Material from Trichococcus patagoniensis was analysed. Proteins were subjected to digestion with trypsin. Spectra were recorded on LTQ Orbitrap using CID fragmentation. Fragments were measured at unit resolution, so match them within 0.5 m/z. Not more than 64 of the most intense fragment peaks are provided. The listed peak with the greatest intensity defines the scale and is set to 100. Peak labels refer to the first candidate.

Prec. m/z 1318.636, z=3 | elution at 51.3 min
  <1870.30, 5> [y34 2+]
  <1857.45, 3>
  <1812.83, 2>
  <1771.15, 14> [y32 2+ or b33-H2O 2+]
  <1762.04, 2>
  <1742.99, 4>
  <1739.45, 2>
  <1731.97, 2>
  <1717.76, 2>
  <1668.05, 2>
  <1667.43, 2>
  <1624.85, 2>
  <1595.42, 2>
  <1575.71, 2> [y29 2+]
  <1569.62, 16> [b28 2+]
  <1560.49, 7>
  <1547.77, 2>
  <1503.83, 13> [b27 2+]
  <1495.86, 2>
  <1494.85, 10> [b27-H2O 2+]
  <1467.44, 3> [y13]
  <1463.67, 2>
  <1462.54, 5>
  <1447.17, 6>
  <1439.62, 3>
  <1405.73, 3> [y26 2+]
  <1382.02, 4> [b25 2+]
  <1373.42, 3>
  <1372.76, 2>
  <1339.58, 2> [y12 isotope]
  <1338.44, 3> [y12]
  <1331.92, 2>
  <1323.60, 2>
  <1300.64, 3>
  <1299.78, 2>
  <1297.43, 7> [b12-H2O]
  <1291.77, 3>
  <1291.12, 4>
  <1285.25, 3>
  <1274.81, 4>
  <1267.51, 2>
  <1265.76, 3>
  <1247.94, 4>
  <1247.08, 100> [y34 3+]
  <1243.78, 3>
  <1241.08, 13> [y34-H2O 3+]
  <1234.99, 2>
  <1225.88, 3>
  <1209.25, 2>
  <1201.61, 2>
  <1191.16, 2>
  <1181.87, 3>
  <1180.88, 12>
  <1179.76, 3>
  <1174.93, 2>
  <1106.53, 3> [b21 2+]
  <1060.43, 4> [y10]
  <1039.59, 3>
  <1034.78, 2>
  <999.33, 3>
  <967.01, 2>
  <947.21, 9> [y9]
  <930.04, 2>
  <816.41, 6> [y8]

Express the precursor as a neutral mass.
3952.886 Da, the result of (m/z minus 1.00728) times 3.

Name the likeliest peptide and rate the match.
1) TLPTPM(ox)M(ox)NIINGGSHADNSIDFQEFMIMPVGAPTFK 99%

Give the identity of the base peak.
The signal at m/z 1247.08 corresponds to y34 3+, namely the last 34 residues (PTPMMNIINGGSHADNSIDFQEFMIMPVGAPTFK), charge 3+.

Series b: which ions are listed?
b21, b25, b27 and b28.

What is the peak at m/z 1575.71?
Peak at m/z 1575.71, assigned y29 2+: the last 29 residues (NIINGGSHADNSIDFQEFMIMPVGAPTFK), charge 2+.

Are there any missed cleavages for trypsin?
None were missed.